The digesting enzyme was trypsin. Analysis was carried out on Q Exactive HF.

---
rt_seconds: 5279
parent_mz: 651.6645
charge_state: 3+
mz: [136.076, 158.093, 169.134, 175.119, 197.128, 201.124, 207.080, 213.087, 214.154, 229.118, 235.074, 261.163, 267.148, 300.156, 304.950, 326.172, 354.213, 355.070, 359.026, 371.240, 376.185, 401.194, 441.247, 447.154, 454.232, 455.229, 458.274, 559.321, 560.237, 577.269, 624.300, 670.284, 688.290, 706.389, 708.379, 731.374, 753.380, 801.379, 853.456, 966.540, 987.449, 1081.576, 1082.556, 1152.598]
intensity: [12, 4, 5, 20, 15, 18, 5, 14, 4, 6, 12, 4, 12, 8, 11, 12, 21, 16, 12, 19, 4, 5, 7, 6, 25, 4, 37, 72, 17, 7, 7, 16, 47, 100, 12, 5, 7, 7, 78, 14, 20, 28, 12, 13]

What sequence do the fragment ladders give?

The 3+ precursor ion, m/z 651.6645, has neutral mass 1951.972 Da.

y ions: C-terminus first, starting mass water plus a proton (19.018):
y1 175.119: +156.101 = R
y3 371.240: +196.121 = a gap that fits P + V (order open)
y4 458.274: +87.034 = S
y5 559.321: +101.047 = T
y6 706.389: +147.068 = F
y7 853.456: +147.067 = F
y8 966.540: +113.084 = L/I
y9 1081.576: +115.036 = D
y10 1152.598: +71.022 = A
Delta mass, final y ion to intact peptide (MH+): 800.38 = a stretch that the mass alone does not identify

In the b series, reading runs from the N-terminus and begins at a proton (1.007):
b2 235.074: +234.067 = a gap that fits M(+15.99) + S (order open)
b4 447.154: +212.080 = a gap that fits D + P (order open)
b5 560.237: +113.083 = L/I
b6 688.290: +128.053 = Q
b7 801.379: +113.089 = L/I
b ion 987.449: +186.070 = a gap that fits W, or A + D, or E + G (order open)

Sequence with mass gaps: (234.067 Da)(212.080 Da)LQLADLFFTS(196.121 Da)R. Leu and Ile weigh the same, so both are written L.

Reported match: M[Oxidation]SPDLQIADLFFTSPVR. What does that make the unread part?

M[Oxidation]S weighs 234.067, for the gap of 234.067.
PD weighs 212.080, for the gap of 212.080.
PV weighs 196.121, for the gap of 196.121.
Calculated mass 1951.971 Da; observed 1951.972 Da.

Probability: 99%
Marked peaks:
y1-NH3	158.09
PV-CO internal	169.13
y1	175.12
PV internal	197.13
DL-CO internal	201.12
a2	207.08
PD internal	213.09
DL internal	229.12
b2	235.07
IAD internal	300.16
PDL internal	326.17
y3-NH3	354.21
y3	371.24
DLF internal	376.19
y4-NH3	441.25
b4	447.15
PDLQ internal	454.23
y4	458.27
y5	559.32
b5	560.24
b6-CH4SO	624.30
b6-H2O	670.28
b6	688.29
y6	706.39
b7	801.38
y7	853.46
y8	966.54
b9	987.45
y9	1081.58
y10	1152.60